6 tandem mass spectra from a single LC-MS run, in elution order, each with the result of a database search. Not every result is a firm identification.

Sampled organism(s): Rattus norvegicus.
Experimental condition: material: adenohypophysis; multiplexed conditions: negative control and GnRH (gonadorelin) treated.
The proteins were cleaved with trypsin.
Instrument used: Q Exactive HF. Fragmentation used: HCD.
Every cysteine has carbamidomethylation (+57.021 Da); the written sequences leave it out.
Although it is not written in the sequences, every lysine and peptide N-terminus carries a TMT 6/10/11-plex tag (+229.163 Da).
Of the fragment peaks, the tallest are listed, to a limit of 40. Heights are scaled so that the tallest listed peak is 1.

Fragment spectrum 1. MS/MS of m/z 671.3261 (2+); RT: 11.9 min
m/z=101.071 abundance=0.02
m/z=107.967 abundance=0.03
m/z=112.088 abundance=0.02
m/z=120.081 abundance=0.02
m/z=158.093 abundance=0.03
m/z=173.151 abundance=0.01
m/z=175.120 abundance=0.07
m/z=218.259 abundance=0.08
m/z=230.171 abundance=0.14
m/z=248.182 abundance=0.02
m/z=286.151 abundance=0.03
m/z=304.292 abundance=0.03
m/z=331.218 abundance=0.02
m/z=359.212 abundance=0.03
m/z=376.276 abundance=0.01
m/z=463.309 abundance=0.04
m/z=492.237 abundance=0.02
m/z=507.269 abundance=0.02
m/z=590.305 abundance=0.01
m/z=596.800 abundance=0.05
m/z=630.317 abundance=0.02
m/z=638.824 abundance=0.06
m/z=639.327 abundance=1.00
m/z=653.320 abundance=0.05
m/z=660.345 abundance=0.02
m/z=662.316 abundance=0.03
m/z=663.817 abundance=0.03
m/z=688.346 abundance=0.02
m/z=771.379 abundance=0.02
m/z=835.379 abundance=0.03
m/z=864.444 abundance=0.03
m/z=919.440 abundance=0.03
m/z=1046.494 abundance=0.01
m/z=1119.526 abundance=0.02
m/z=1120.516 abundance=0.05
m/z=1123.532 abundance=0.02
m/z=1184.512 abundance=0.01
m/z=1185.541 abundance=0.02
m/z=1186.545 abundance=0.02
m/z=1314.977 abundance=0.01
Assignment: no confident match
Neutral mass: 1340.638 Da

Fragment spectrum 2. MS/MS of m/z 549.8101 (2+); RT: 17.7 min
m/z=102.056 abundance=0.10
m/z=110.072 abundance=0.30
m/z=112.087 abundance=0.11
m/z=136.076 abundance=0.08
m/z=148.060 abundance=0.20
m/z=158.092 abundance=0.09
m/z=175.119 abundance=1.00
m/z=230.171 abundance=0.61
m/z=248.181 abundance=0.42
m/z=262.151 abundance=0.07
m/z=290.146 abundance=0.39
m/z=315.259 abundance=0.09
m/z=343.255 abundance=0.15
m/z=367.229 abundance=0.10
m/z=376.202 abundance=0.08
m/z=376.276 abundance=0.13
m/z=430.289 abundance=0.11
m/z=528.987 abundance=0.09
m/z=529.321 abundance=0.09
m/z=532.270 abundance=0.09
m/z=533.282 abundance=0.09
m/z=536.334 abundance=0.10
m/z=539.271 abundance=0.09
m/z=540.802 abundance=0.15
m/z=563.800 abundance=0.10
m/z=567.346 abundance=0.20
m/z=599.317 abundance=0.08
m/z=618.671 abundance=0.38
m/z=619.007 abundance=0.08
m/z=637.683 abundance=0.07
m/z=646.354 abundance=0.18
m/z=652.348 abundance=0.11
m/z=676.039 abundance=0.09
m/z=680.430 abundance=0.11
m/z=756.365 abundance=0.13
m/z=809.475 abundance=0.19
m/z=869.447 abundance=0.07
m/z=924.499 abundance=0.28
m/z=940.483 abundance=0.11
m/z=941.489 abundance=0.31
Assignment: LSHLEDR (likely, 75%)
Neutral mass: 1097.606 Da
Explained peaks: 102.056: immonium E, 110.072: immonium H, 112.087: immonium R-NH3, 158.092: y1-NH3, 175.119: y1, 230.171: intact tag, 290.146: y2, 315.259: a1, 343.255: b1, 430.289: b2, 532.270: y4, 540.802: p-H2O++, 567.346: b3, 680.430: b4, 756.365: y6, 809.475: b5, 924.499: b6

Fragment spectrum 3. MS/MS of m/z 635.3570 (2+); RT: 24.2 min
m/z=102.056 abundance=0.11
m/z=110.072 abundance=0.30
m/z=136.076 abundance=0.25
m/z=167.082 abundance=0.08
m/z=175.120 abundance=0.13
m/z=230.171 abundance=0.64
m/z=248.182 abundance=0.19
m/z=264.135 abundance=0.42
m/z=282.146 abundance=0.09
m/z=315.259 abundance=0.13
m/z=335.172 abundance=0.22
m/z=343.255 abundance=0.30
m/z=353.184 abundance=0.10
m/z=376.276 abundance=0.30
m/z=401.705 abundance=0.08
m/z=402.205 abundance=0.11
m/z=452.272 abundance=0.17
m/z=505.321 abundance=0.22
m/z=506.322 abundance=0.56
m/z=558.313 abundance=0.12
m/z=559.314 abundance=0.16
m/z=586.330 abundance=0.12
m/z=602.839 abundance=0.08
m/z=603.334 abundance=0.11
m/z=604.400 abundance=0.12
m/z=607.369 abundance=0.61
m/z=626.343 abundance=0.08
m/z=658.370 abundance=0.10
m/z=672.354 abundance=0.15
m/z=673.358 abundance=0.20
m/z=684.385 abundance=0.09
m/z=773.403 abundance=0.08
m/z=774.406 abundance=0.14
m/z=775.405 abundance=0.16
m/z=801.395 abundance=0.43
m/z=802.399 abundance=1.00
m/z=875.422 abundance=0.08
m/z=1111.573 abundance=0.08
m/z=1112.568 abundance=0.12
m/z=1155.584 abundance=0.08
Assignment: LEPDQVSPR (unlikely, 35%)
Neutral mass: 1268.699 Da
Explained peaks: 102.056: immonium E, 175.120: y1, 230.171: intact tag, 315.259: a1, 343.255: b1, 586.330: y5, 626.343: p-H2O++, 684.385: b4

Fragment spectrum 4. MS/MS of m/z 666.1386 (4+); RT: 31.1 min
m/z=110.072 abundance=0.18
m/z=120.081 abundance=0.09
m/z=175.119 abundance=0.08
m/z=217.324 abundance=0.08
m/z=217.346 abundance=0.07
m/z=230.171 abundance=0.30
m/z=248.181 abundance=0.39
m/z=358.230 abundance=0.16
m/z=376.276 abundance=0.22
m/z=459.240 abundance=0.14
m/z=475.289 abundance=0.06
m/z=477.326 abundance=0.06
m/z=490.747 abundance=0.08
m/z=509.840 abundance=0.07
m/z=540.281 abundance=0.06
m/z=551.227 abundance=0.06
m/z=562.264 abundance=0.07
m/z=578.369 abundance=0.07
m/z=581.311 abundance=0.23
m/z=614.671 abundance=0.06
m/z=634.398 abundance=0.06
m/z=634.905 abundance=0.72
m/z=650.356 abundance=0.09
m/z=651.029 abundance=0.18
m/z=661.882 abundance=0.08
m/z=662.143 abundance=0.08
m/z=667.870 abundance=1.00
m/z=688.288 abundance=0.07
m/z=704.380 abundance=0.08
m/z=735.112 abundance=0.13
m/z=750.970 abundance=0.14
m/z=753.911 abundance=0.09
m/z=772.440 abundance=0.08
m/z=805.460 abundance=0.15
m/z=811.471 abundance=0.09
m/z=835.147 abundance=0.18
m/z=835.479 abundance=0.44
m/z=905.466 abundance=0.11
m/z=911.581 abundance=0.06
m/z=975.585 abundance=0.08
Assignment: no peptide assigned
Neutral mass: 2660.525 Da

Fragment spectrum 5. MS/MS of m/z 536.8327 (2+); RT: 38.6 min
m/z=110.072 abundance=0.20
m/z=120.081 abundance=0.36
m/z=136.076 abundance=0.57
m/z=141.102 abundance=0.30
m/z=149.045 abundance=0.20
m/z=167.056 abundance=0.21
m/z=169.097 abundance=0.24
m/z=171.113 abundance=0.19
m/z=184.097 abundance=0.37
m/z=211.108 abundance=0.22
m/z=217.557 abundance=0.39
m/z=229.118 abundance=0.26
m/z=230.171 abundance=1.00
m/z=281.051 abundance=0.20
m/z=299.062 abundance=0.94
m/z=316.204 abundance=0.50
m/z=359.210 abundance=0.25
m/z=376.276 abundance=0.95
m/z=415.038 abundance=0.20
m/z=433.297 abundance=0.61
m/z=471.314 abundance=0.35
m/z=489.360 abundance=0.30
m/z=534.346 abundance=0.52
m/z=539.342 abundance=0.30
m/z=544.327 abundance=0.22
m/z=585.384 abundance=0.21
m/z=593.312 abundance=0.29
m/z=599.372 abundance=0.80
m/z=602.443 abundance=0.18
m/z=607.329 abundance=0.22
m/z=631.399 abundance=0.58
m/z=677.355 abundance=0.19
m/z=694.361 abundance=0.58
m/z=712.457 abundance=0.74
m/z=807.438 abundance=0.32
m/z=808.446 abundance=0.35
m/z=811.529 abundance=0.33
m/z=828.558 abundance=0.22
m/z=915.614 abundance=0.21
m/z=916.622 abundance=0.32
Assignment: unidentified
Neutral mass: 1071.651 Da

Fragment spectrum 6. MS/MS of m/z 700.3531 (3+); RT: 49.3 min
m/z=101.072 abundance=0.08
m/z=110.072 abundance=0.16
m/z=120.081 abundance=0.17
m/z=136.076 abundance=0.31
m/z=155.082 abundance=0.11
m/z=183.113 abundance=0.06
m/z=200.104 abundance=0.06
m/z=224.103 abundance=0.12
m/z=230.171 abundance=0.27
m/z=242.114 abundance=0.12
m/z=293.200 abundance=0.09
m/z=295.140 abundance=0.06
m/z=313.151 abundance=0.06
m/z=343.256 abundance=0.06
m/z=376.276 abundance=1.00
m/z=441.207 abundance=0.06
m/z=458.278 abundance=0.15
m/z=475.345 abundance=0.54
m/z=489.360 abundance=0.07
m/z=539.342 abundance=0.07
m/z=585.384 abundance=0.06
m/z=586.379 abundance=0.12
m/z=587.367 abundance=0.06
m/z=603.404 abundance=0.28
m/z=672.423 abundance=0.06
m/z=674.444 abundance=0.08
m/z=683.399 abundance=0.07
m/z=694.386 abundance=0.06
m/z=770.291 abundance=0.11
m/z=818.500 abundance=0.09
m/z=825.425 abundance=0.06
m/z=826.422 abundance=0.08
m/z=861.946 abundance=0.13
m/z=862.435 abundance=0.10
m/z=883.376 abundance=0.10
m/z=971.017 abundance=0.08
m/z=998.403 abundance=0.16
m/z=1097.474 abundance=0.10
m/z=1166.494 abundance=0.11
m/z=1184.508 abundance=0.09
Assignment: unknown
Neutral mass: 2098.037 Da